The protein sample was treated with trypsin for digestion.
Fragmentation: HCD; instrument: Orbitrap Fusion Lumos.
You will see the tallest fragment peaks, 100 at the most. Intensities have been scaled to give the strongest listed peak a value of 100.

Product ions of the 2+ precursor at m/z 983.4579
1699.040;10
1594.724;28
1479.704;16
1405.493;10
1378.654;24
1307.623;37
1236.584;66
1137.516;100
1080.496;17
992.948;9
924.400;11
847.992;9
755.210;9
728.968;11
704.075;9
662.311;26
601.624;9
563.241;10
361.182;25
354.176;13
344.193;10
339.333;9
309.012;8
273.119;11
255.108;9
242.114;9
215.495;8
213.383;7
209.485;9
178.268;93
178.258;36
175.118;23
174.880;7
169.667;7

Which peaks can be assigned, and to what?
y1 +R: 175.12
y3 +AD: 361.18
y5 +SN(deam): 563.24
y6 +V: 662.31
y8 +FD: 924.40
y10 +GV: 1080.50
y11 +G: 1137.52
y12 +V: 1236.58
y13 +A: 1307.62
y14 +A: 1378.65
y15 +T: 1479.70
y16 +D: 1594.72
b4: 273.12
b4-18: 255.11
b5-18: 354.18

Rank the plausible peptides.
{"GTGGVDTAAVGGVFDVSN(deam)ADR": "very strong"}

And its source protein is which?
Creatine kinase B-type (CKB, A0A096NJY5, Papio anubis), residues 333 to 353.

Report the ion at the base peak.
At m/z 1137.516: y11, corresponding to the last 11 residues (GGVFDVSNADR), charge 1+.

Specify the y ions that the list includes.
y1, y3, y5, y6, y8, y10, y11, y12, y13, y14, y15 and y16.

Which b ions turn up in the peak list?
b4.